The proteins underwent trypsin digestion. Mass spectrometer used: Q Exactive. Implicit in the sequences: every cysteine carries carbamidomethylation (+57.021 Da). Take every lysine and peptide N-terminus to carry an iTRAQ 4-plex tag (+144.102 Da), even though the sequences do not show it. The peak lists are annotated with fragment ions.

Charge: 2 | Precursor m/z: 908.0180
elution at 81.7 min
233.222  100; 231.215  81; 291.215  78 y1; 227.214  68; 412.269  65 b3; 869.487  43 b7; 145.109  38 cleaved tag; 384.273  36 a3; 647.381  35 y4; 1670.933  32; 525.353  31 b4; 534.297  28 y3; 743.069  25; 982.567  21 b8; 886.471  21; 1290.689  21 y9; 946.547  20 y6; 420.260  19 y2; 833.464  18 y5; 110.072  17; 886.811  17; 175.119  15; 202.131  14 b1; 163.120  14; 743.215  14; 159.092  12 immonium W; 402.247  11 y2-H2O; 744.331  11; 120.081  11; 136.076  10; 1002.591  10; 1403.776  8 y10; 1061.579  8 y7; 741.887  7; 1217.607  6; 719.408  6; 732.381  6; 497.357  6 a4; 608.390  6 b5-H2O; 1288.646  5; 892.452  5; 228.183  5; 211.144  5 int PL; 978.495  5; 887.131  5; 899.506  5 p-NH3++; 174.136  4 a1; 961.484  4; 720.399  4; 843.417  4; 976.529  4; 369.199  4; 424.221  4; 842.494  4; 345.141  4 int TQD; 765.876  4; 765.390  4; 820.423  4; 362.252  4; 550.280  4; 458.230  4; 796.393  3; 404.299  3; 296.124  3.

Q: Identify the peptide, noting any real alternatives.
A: GPLLTQDLWLNEK
Match confidence: firm, 99%

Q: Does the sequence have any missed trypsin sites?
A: Count: 0.